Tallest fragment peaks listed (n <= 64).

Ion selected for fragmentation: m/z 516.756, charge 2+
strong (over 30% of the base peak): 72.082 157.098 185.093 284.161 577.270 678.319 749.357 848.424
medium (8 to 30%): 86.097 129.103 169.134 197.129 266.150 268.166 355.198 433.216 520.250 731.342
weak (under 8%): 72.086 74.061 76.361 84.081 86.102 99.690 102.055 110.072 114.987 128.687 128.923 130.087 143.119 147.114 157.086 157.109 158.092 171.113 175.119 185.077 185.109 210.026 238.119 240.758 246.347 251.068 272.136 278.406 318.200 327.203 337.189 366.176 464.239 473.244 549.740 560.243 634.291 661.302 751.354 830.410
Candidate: SPVATGSGSGGR (prob. 0.99)
Mods: none; Share of listed intensity explained: 86%; Protein's organism: Gibberella zeae
Marked peaks: 72.082 -> imm(V), 74.061 -> imm(T), 143.119 -> int. VA-28, 157.098 -> a2, 157.109 -> y1-18, 158.092 -> y1-17, 169.134 -> int. PV-28, 171.113 -> int. VA, 175.119 -> y1, 185.093 -> b2, 197.129 -> int. PV, 266.150 -> b3-18, 268.166 -> int. PVA, 272.136 -> y3-17, 284.161 -> b3, 327.203 -> a4, 337.189 -> b4-18, 355.198 -> b4, 366.176 -> y9-18^2+, 433.216 -> y5, 464.239 -> y11-18^2+, 473.244 -> y11^2+, 520.250 -> y6, 560.243 -> y7-17, 577.270 -> y7, 678.319 -> y8, 731.342 -> y9-18, 749.357 -> y9, 830.410 -> y10-18, 848.424 -> y10

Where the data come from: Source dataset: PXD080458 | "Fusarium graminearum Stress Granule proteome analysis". The sample is from Fusarium graminearum. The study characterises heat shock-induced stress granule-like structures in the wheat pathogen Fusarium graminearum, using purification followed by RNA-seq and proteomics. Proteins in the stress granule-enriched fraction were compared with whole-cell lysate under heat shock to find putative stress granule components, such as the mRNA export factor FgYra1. Protease: trypsin. Spectra from Q Exactive.